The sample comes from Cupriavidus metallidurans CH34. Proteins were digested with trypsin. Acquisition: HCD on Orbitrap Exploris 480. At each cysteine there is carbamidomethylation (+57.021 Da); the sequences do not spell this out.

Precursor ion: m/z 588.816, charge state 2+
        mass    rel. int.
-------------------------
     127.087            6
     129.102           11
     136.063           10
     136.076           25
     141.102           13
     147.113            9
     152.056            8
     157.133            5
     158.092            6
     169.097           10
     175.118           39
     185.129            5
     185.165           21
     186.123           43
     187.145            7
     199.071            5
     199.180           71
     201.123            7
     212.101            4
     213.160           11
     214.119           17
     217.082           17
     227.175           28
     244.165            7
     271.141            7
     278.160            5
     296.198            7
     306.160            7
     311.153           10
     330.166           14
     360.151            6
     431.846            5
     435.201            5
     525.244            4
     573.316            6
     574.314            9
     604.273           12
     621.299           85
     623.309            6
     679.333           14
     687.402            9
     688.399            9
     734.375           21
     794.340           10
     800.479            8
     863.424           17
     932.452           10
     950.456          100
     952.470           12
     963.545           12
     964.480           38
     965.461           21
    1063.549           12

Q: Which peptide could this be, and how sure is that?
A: LLSELPFSDR (confidence 0.99)

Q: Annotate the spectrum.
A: 950.46 (y8), 621.30 (y5), 199.18 (a2), 175.12 (y1), 227.18 (b2), 734.38 (y6), 217.08 (internal-SE), 863.42 (y7), 330.17 (internal-LSE), 604.27 (y5-NH3), 1063.55 (y9), 932.45 (y8-H2O), 311.15 (y5^2), 296.20 (b3-H2O), 201.12 (internal-LS), 360.15 (y3-NH3), 158.09 (y1-NH3), 199.07 (internal-SE-H2O)

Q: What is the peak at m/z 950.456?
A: The m/z 950.456 peak is y8, meaning the last 8 residues (SELPFSDR), charge 1+.

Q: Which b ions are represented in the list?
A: b2.

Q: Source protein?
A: Linear primary-alkylsulfatase (Rmet_5402, Q1LC65), residues 45 to 54.